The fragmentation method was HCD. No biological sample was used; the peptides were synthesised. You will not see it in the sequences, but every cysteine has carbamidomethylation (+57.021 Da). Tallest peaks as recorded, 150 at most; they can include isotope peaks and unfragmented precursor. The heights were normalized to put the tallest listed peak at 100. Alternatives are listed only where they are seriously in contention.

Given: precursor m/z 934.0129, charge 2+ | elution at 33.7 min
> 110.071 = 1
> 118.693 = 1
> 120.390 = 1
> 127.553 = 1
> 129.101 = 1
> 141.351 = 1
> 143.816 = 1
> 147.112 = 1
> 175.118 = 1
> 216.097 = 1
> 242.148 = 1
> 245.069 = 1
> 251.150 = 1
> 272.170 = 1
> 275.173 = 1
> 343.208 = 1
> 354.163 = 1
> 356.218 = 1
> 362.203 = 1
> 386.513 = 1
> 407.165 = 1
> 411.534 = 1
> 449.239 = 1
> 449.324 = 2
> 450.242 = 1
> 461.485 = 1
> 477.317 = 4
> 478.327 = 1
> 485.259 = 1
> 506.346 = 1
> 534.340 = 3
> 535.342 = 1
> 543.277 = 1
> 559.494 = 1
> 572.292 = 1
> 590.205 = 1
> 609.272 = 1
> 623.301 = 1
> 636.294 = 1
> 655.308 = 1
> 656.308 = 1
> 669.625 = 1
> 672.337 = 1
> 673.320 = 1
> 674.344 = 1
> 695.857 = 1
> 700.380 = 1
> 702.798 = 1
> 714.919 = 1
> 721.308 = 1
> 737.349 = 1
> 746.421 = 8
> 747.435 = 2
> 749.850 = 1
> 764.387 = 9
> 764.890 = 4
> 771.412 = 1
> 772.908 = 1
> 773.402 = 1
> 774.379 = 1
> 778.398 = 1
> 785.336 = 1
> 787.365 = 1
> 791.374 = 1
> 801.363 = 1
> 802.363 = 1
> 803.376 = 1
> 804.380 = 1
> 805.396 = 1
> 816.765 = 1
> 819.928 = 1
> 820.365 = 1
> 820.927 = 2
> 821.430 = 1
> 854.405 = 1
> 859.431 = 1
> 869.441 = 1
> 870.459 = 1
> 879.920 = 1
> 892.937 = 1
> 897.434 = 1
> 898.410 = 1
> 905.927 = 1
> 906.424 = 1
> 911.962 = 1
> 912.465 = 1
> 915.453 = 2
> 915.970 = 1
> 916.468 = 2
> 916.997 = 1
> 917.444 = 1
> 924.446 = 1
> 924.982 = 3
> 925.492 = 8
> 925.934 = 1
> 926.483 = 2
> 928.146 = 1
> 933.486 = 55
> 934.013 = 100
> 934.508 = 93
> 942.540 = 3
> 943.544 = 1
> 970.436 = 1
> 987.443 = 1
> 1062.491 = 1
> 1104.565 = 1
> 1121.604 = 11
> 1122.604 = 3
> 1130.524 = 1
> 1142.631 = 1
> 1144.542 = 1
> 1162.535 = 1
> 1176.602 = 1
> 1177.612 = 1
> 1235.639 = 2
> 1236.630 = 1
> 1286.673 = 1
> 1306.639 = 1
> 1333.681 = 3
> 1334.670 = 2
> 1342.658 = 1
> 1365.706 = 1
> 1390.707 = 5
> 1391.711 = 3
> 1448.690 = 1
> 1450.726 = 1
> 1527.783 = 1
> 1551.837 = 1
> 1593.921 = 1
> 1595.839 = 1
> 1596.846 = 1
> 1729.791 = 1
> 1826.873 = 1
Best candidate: LLLHGPDPVPGAAGSAAAPR [0.99]
Modified residues: none
Molecular formula: C83H135N25O24
Mass error: +0.0 ppm
Backbone bonds with an ion: 11 of 19
Neutral mass: 1866.011 Da
Order taken from the database: P6-D7, P8-V9, P10-G11, A13-A17
Ions assigned:
imm. H 110.07
y1 175.12
int(AGS) 216.10
int(LH) 251.15
y2 272.17
y3 343.21
int(HGPD) 407.17
a4 449.32
b4 477.32
a5 506.35
b5 534.34
b5 13C 535.34
y16++ 695.86
y8 700.38
b7 746.42
y17++ 764.39
y17++ 13C 764.89
y9 771.41
y18++ 820.93
y18++ 13C 821.43
y11 925.49
prec++ 934.01
prec++ 13C 934.51
b9 942.54
b9 13C 943.54
y13 1121.60
y13 13C 1122.60
y15 1333.68
y16 1390.71
y16 13C 1391.71
b18 1595.84
b18 13C 1596.85